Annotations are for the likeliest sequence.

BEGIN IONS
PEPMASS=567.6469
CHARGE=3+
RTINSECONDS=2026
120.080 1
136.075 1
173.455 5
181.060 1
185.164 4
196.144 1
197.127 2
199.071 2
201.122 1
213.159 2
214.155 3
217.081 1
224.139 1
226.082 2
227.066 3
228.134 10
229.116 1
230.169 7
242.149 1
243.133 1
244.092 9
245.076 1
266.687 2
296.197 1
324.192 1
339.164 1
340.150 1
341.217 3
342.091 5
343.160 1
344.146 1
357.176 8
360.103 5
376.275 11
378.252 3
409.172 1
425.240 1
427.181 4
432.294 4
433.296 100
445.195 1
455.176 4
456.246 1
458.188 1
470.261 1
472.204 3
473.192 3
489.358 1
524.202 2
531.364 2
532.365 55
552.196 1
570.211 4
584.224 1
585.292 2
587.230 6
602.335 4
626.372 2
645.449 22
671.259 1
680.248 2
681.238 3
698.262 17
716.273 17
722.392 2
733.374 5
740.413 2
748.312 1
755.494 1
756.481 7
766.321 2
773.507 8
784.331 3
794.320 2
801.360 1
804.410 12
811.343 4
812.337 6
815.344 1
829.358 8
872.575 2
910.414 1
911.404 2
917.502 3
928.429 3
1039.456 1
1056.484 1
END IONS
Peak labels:
y2	433.296
y3	532.365
y4	645.449
b6-H2O	698.262
b6	716.273
y1	376.275
internal-LN	228.134
internal-NE	244.092
b7	829.358
y5	773.507
internal-LNE	357.176
whole tag	230.169
y5-NH3	756.481
b7-NH3	812.337
b5	587.230
b3-H2O	342.091
b3	360.103
b7-H2O	811.343
b4-H2O	455.176
internal-IV-CO	185.164
internal-DLNE	472.204
internal-QL-CO	214.155
internal-IVQ	341.217
b8	928.429
b2-H2O	227.066
b4	473.192
y6	872.575
internal-NE-H2O	226.082
y3²⁺	266.687
b8-NH3	911.404
internal-IV	213.159
internal-DLN	343.160
internal-QL	242.149
internal-DDLN	458.188
internal-EI	243.133
internal-NEIV	456.246
internal-LNE-H2O	339.164
internal-DDL	344.146
internal-DL-CO	201.122
b2	245.076
internal-LNEI	470.261
a7	801.360
b9	1056.484
a2	217.081
b9-NH3	1039.456
b8-H2O	910.414
internal-DL	229.116
a4	445.195
Peptide: EDDLNEIVQLVGK(+229.16), near certain
Modified residues: a TMT 6/10/11-plex tag on K13
Chemical formula: C71[13C]4H126N17[15N]O26
Calculated monoisotopic mass: 1699.9195 Da
Precursor mass error: -0.4 ppm
Intensity explained: 80%
Backbone bonds with an ion: 11 of 12
Measured neutral mass: 1699.919 Da
Order not fixed by the main ion series: E1-D2

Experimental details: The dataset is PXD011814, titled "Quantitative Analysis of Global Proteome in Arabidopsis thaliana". The sample is from Arabidopsis thaliana. The sample: material: seedling. Cleavage enzyme: trypsin. For these measurements the instrument was Q Exactive and fragmentation was done by HCD.